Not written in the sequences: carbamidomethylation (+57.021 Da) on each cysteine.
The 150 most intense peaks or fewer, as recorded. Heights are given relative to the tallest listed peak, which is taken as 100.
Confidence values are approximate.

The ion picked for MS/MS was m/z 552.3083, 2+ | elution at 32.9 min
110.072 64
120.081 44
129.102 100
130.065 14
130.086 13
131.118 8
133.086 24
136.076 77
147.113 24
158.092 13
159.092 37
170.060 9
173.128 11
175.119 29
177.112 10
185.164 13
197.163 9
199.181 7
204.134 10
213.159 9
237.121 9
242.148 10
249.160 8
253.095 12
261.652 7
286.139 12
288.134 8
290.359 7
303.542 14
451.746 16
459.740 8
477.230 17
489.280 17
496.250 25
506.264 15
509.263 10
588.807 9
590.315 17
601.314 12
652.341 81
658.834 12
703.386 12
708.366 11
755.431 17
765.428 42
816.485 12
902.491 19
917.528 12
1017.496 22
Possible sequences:
  WTLLLDSAGK [99%]
PTMs: none | Chemical formula: C51H82N12O15 | Cleavages seen: 6 of 9 | Order not shown by the fragments: D6-A8
Labelled peaks: 147.113 y1, 204.134 y2, 477.230 y5, 590.315 y6, 816.485 y8, 917.528 y9, 288.134 b2, 129.102 y1-H2O, 130.086 y1-NH3, 159.092 immonium W

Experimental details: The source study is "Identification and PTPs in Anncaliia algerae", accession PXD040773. Sample species: Anncaliia algerae. Sample details: material: purified polar tubes from germinated spores; extract: total extract: 2.5% SDS with 100 mM DTT. The enzyme used for digestion was trypsin. Acquisition: HCD on Q Exactive HF.